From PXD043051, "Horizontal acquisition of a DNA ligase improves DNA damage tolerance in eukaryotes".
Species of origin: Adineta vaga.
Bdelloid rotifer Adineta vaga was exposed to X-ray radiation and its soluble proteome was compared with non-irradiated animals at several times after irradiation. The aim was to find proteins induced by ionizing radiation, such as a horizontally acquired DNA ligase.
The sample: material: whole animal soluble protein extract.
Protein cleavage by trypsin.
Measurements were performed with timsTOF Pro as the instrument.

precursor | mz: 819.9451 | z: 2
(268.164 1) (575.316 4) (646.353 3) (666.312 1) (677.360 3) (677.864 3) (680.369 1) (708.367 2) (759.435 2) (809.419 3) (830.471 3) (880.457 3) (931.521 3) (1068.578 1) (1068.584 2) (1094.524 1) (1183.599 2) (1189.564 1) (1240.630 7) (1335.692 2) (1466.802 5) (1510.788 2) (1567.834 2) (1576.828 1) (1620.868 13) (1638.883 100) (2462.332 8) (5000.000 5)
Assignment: ATILGDHTALAGENKK
Match probability: 0.99
Chemical formula: C70H119N21O24
Theoretical neutral mass: 1637.8737 Da
Backbone bonds with an ion: 11 of 15
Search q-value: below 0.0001
Residues whose order the peaks leave open: G12-K16
Peaks accounted for:
- 575.316: y5+
- 646.353: y6+
- 759.435: y7+
- 830.471: y8+
- 931.521: y9+
- 1068.578: y10+
- 1183.599: y11+
- 1240.630: y12+
- 677.360: y13++
- 1466.802: y14+
- 1567.834: y15+
- 708.367: b7+
- 809.419: b8+
- 880.457: b9+
- 1335.692: y13-H2O+
- 268.164: b3-H2O+
- 680.369: a7+
- 1638.883: p+
- 677.864: y13++ iso1